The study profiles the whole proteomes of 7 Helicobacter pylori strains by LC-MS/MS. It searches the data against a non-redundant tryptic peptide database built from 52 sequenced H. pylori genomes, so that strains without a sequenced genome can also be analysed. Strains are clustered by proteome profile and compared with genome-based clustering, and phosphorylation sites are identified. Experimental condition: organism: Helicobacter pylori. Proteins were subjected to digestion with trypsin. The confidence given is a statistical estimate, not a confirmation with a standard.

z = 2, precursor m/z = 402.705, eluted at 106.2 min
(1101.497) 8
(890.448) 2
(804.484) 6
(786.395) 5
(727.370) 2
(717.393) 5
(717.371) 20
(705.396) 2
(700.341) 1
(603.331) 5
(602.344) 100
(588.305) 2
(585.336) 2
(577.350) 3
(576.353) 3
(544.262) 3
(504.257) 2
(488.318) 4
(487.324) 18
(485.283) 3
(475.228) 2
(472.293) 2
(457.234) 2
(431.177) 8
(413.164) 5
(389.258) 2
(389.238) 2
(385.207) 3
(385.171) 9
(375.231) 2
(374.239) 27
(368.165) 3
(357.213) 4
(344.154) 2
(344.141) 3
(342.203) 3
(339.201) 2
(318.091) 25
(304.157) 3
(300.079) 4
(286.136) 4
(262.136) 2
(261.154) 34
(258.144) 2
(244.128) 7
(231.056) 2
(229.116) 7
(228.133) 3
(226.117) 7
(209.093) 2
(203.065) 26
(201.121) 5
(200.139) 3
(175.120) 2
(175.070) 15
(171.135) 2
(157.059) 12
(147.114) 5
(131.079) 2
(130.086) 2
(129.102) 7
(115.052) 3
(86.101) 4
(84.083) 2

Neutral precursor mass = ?
From (m/z − 1.00728) × 2 we get 803.395 Da.

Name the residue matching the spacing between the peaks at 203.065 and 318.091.
The difference is 115.026, which corresponds to aspartate (D), residue mass 115.027.

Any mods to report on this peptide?
No.

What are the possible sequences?
1. SDDLINK | 99%

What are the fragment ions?
129.10: y1-H2O
130.09: y1-NH3
147.11: y1
175.07: a2
200.14: internal-IN-CO
201.12: internal-DL-CO
203.07: b2
228.13: internal-IN
229.12: internal-DL
244.13: y2-NH3
261.15: y2
300.08: b3-H2O
318.09: b3
342.20: internal-DLI
344.14: internal-DDL
357.21: y3-NH3
374.24: y3
413.16: b4-H2O
431.18: b4
487.32: y4
544.26: b5
585.34: y5-NH3
602.34: y5
700.34: y6-NH3
717.37: y6

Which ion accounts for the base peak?
The peak at m/z 602.344 comes from y5, that is, the last 5 residues (DLINK), charge 1+.

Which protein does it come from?
CagA protein (cagA, Q9RM03, Helicobacter pylori), residues 91 to 97.

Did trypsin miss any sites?
No, none.